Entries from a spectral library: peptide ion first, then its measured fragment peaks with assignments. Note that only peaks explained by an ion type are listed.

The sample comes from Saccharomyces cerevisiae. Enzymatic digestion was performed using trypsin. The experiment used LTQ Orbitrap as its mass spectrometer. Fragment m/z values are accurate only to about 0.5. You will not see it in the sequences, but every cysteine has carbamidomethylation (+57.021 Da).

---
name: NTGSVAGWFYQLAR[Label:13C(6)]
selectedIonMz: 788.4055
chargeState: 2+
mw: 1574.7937
mzs: [441.23, 493.36, 530.44, 569.32, 656.43, 755.30, 803.52, 920.46, 989.63, 1046.51, 1047.57, 1083.42, 1117.56, 1118.69, 1216.70]
intensities: [130, 224, 92, 74, 343, 186, 471, 81, 358, 1000, 147, 69, 749, 87, 107]
ann: ["b_5-H2O", "y_4", "b_6", "b_7-H2O", "y_5", "b_8-H2O", "y_6", "b_9", "y_7", "y_8", "y_8 iso1", "b_10", "y_9", "y_9 iso1", "y_10"]
Probability: 0.99

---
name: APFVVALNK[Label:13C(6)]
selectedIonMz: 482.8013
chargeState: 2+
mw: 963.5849
mzs: [316.28, 380.41, 415.18, 447.36, 451.26, 473.52, 514.41, 550.40, 585.48, 649.54, 796.50]
intensities: [220, 118, 201, 763, 254, 1000, 141, 588, 67, 271, 370]
ann: ["b_3", "y_3", "b_4", "y_8 2+", "y_4", "prec-H2O 2+", "b_5", "y_5", "b_6", "y_6", "y_7"]
Probability: 0.99